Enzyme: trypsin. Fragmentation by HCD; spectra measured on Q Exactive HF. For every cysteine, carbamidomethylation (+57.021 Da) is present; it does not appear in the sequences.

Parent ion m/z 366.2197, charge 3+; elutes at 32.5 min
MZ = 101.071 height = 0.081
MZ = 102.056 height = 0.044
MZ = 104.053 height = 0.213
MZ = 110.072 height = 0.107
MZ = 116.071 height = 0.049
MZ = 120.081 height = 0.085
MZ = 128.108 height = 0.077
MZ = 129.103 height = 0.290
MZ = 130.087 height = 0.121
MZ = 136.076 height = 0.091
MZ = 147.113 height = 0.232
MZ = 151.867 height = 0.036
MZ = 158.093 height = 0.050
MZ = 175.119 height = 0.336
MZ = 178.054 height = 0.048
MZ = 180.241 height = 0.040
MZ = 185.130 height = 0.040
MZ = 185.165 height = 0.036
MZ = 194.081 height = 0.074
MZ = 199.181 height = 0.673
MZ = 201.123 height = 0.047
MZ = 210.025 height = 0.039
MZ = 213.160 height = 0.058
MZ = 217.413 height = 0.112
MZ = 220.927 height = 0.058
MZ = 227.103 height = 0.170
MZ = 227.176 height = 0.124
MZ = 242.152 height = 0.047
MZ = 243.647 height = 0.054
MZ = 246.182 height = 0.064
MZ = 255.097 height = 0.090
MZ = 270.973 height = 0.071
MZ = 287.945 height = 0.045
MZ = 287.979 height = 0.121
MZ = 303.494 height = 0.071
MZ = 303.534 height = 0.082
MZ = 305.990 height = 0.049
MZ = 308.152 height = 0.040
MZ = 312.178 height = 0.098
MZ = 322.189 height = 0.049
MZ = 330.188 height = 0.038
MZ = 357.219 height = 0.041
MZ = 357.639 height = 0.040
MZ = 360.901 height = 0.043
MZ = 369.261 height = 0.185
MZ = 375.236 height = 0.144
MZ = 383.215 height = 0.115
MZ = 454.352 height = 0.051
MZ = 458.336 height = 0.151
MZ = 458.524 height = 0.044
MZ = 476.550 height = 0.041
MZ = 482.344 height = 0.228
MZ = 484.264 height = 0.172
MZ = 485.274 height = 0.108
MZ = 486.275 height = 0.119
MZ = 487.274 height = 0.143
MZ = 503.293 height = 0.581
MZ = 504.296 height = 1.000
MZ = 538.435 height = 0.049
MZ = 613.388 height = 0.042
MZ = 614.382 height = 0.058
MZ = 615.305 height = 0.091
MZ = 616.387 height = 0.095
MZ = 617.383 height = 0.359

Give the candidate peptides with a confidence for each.
1) RLVLMTAHR (0.99)

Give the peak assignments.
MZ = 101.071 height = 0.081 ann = unassigned
MZ = 102.056 height = 0.044 ann = unassigned
MZ = 104.053 height = 0.213 ann = imm(M)
MZ = 110.072 height = 0.107 ann = imm(H)
MZ = 116.071 height = 0.049 ann = unassigned
MZ = 120.081 height = 0.085 ann = unassigned
MZ = 128.108 height = 0.077 ann = unassigned
MZ = 129.103 height = 0.290 ann = unassigned
MZ = 130.087 height = 0.121 ann = unassigned
MZ = 136.076 height = 0.091 ann = unassigned
MZ = 147.113 height = 0.232 ann = unassigned
MZ = 151.867 height = 0.036 ann = unassigned
MZ = 158.093 height = 0.050 ann = y1-NH3
MZ = 175.119 height = 0.336 ann = y1
MZ = 178.054 height = 0.048 ann = unassigned
MZ = 180.241 height = 0.040 ann = unassigned
MZ = 185.130 height = 0.040 ann = unassigned
MZ = 185.165 height = 0.036 ann = unassigned
MZ = 194.081 height = 0.074 ann = unassigned
MZ = 199.181 height = 0.673 ann = unassigned
MZ = 201.123 height = 0.047 ann = unassigned
MZ = 210.025 height = 0.039 ann = unassigned
MZ = 213.160 height = 0.058 ann = unassigned
MZ = 217.413 height = 0.112 ann = unassigned
MZ = 220.927 height = 0.058 ann = unassigned
MZ = 227.103 height = 0.170 ann = unassigned
MZ = 227.176 height = 0.124 ann = unassigned
MZ = 242.152 height = 0.047 ann = unassigned
MZ = 243.647 height = 0.054 ann = unassigned
MZ = 246.182 height = 0.064 ann = unassigned
MZ = 255.097 height = 0.090 ann = unassigned
MZ = 270.973 height = 0.071 ann = unassigned
MZ = 287.945 height = 0.045 ann = unassigned
MZ = 287.979 height = 0.121 ann = unassigned
MZ = 303.494 height = 0.071 ann = unassigned
MZ = 303.534 height = 0.082 ann = unassigned
MZ = 305.990 height = 0.049 ann = unassigned
MZ = 308.152 height = 0.040 ann = y5++
MZ = 312.178 height = 0.098 ann = y2
MZ = 322.189 height = 0.049 ann = unassigned
MZ = 330.188 height = 0.038 ann = unassigned
MZ = 357.219 height = 0.041 ann = unassigned
MZ = 357.639 height = 0.040 ann = unassigned
MZ = 360.901 height = 0.043 ann = unassigned
MZ = 369.261 height = 0.185 ann = b3
MZ = 375.236 height = 0.144 ann = unassigned
MZ = 383.215 height = 0.115 ann = y3
MZ = 454.352 height = 0.051 ann = a4
MZ = 458.336 height = 0.151 ann = unassigned
MZ = 458.524 height = 0.044 ann = unassigned
MZ = 476.550 height = 0.041 ann = unassigned
MZ = 482.344 height = 0.228 ann = b4
MZ = 484.264 height = 0.172 ann = y4
MZ = 485.274 height = 0.108 ann = unassigned
MZ = 486.275 height = 0.119 ann = unassigned
MZ = 487.274 height = 0.143 ann = unassigned
MZ = 503.293 height = 0.581 ann = unassigned
MZ = 504.296 height = 1.000 ann = unassigned
MZ = 538.435 height = 0.049 ann = unassigned
MZ = 613.388 height = 0.042 ann = b5
MZ = 614.382 height = 0.058 ann = unassigned
MZ = 615.305 height = 0.091 ann = y5
MZ = 616.387 height = 0.095 ann = unassigned
MZ = 617.383 height = 0.359 ann = unassigned